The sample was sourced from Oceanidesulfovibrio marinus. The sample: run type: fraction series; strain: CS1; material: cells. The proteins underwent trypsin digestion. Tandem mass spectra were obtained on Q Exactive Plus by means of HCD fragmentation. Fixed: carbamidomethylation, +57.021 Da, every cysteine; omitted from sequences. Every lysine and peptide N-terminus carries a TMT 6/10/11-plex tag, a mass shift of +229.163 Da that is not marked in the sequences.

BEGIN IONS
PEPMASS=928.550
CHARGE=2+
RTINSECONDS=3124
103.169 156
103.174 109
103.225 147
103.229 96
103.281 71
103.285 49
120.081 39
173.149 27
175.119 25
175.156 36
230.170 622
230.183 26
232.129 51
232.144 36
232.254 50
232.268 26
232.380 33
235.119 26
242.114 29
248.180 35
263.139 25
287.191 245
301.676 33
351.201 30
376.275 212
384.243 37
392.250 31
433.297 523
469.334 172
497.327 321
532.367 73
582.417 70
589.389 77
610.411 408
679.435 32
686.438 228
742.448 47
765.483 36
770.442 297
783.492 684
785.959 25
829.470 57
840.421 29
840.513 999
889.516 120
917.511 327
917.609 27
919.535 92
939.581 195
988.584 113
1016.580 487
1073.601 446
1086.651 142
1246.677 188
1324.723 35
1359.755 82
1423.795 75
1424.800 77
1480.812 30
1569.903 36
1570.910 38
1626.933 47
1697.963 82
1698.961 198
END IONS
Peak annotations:
y1 +K 376.28
y2 +G 433.30
y3 +V 532.37
y4 +G 589.39
y5 +P 686.44
y6 +P 783.49
y7 +G 840.51
y8 +V 939.58
y9 +F 1086.65
y10 +C 1246.68
y11 +L 1359.76
y13 +PI 1569.90
b1 +G 287.19
b2 +P 384.24
b3 +I 497.33
b4 +L 610.41
b5 +C 770.44
b6 +F 917.51
b7 +V 1016.58
b8 +G 1073.60
b11 +PPG 1324.72
b12 +V 1423.80
b13 +G 1480.81
a3 469.33
a4 582.42
a5 742.45
a6 889.52
a7 988.58
parent-H2O++ 919.54
internal-VGPP 351.20
imm. F 120.08
intact tag 230.17
b12 iso1 1424.80
y13 iso1 1570.91
Peptide matches:
1) GPILCFVGPPGVGK, 0.99
Modifications: only the fixed ones | Explained intensity: 82% | Bond coverage: 13 of 13 | Protein match: Lon protease (lon, A0A6P1ZFG2) | Precursor neutral mass: 1855.085 Da | Residues the ladder does not order: none